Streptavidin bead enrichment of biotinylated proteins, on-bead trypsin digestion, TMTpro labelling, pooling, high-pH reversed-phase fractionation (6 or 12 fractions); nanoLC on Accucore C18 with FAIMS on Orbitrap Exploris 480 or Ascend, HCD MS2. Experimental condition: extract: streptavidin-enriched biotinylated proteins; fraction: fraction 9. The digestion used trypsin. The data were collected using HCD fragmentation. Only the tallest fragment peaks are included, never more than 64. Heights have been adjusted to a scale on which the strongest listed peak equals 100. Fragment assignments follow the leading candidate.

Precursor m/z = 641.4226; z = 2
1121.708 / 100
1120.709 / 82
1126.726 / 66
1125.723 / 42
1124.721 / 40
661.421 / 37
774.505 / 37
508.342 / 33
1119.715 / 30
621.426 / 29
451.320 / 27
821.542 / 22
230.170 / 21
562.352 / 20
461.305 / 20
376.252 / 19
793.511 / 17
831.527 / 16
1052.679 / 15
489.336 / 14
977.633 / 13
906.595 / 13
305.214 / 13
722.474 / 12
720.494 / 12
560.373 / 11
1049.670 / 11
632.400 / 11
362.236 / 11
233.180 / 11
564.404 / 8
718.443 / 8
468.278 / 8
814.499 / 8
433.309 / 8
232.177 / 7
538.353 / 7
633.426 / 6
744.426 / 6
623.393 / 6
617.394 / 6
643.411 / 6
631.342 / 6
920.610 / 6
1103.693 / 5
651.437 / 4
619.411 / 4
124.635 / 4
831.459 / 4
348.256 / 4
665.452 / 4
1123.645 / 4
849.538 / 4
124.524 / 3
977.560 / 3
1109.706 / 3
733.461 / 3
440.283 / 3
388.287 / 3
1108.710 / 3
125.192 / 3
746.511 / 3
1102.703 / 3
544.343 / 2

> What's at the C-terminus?
Lysine [K].

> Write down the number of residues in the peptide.
Number of residues: 7.

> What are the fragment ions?
- y1 +K(tmtpro), 451.320
- y2 +G, 508.342
- y3 +I, 621.426
- y4 +V, 720.494
- y5 +T, 821.542
- y6 +V, 920.610
- b1 +(tmtpro)-G, 362.236
- b2 +V, 461.305
- b3 +T, 562.352
- b4 +V, 661.421
- b5 +I, 774.505
- b6 +G, 831.527
- b3-H2O, 544.343
- b4-H2O, 643.411
- a2, 433.309
- a4, 633.426
- a5, 746.511
- tag ion, 305.214

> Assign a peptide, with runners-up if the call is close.
1. (tmtpro)-GVTVIGK(tmtpro) | 0.99

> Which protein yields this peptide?
Trafficking protein particle complex subunit 13 (Trappc13, Q3TIR1), residues 270 to 276.